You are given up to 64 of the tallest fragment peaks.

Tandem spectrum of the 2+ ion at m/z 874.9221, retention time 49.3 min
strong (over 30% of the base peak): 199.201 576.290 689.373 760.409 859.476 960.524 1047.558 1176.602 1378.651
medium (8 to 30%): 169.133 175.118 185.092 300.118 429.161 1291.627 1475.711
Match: VSSPSDESTVALGC[Carbamidomethyl]LAR (confidence 0.99)
Elemental formula: C71H121N21O28S
Theoretical neutral mass: 1747.8411 Da
Measured neutral mass: 1747.830 Da
Peptide ends: one end was not made by the enzyme
Fragment assignments: 175.118 -> y1; 185.092 -> internal-SP; 300.118 -> internal-PSD; 429.161 -> internal-PSDE; 576.290 -> y5; 689.373 -> y6; 760.409 -> y7; 859.476 -> y8; 960.524 -> y9; 1047.558 -> y10; 1176.602 -> y11; 1291.627 -> y12; 1378.651 -> y13; 1475.711 -> y14

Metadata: Organism(s): Bos taurus. Sample conditions: strain: TBL20 (BL20 infected with Theileria annulata Hissar); material: extracellular vesicles from culture supernatant; treatment: Theileria annulata infection; time: 12 hours conditioning; medium: RPMI with 20% EV-depleted fetal calf serum; extract: ultracentrifugation EV pellet, tryptic digest. Proteins were digested with trypsin. Spectra from Q Exactive.